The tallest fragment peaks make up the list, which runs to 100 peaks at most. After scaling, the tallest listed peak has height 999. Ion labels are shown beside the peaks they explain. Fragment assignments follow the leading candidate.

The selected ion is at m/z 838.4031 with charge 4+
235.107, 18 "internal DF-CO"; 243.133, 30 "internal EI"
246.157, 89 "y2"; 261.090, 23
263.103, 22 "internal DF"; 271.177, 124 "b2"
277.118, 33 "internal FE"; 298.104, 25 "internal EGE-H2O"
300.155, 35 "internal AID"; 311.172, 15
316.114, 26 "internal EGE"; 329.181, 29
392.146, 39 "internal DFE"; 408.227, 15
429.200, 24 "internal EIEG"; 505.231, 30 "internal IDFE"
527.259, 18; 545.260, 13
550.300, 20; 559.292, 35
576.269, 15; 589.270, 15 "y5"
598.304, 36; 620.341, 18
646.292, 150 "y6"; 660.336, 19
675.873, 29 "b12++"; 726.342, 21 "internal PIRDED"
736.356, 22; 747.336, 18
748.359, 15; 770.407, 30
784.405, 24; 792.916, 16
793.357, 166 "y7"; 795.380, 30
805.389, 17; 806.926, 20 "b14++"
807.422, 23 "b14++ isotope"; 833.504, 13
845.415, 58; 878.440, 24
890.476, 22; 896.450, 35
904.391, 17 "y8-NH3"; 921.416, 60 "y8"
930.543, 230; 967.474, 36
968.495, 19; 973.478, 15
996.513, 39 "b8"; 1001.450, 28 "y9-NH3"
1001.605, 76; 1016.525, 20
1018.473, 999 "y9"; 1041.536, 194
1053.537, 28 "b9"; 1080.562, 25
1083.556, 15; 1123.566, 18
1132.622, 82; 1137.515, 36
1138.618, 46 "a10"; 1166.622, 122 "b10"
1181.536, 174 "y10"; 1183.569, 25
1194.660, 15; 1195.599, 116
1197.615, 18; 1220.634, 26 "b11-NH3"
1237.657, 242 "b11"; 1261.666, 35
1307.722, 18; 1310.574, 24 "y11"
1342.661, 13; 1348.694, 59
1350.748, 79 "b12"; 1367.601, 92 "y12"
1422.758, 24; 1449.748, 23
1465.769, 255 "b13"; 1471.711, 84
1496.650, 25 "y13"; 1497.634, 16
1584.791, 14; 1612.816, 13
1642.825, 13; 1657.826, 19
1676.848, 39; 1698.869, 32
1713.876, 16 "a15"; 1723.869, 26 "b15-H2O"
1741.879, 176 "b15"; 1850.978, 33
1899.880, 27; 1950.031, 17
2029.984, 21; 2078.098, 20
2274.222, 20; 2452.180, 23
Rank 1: VK[Carbamyl]PIRDEDGLAIDFEIEGEYPQFGNNDAR
How sure: 85%
Modified residues: carbamylation on K2 | Chemical formula: C146H220N40O51 | Explained intensity: 62% | Backbone bonds with an ion: 19 of 28 | Measured neutral mass: 3349.583 Da

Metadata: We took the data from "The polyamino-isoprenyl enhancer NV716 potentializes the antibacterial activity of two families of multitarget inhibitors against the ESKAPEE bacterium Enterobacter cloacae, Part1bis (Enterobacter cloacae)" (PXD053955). Organism of origin: Enterobacter cloacae. Sample conditions: strain: ATCC 23355; material: cell lysate; extract: streptavidin enrichment of click-labelled proteins. Proteins were proteolysed with trypsin. For these measurements the instrument was Q Exactive Plus. Charge deconvolution was applied to those fragments whose charge was readable.